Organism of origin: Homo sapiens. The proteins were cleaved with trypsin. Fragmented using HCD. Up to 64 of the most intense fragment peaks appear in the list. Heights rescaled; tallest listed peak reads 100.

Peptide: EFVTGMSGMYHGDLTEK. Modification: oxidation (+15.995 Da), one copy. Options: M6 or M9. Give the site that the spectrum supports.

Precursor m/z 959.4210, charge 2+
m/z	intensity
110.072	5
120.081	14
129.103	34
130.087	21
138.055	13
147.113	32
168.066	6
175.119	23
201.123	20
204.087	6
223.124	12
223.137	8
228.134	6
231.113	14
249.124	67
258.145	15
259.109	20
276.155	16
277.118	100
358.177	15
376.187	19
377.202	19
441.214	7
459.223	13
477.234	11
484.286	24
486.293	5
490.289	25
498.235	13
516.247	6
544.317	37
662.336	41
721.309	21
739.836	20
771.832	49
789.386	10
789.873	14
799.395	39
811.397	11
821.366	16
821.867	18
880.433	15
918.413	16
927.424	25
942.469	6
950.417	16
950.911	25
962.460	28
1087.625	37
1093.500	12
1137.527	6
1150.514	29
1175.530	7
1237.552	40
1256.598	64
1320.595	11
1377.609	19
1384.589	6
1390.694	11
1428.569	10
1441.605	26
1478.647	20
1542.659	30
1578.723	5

Supporting ion data: y9 at 1093.500, y10 at 1150.514 and y11 at 1237.552. Fit: M6, not M9. Position of the modification: M6. Written out: EFVTGM(+15.99)SGMYHGDLTEK.

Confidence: confident, 99%
Peaks accounted for: 110.072 -> imm(H) | 120.081 -> imm(F) | 129.103 -> y1-H2O | 130.087 -> y1-NH3 | 147.113 -> y1 | 201.123 -> int VT | 249.124 -> a2 | 258.145 -> y2-H2O | 259.109 -> b2-H2O | 276.155 -> y2 | 277.118 -> b2 | 358.177 -> b3-H2O | 376.187 -> b3 | 377.202 -> y3 | 459.223 -> b4-H2O | 477.234 -> b4 | 490.289 -> y4 | 516.247 -> b5-H2O | 662.336 -> y6 | 721.309 -> y13²⁺ | 739.836 -> y14-CH4SO²⁺ | 771.832 -> y14²⁺ | 799.395 -> y7 | 821.366 -> y15²⁺ | 821.867 -> y15²⁺ M+1 | 927.424 -> p-CH4SO²⁺ | 950.417 -> p-H2O²⁺ | 950.911 -> p-NH3²⁺ | 962.460 -> y8 | 1093.500 -> y9 | 1150.514 -> y10 | 1237.552 -> y11 | 1320.595 -> y12-CH4SO | 1377.609 -> y13-CH4SO | 1384.589 -> y12 | 1428.569 -> b13 | 1441.605 -> y13 | 1542.659 -> y14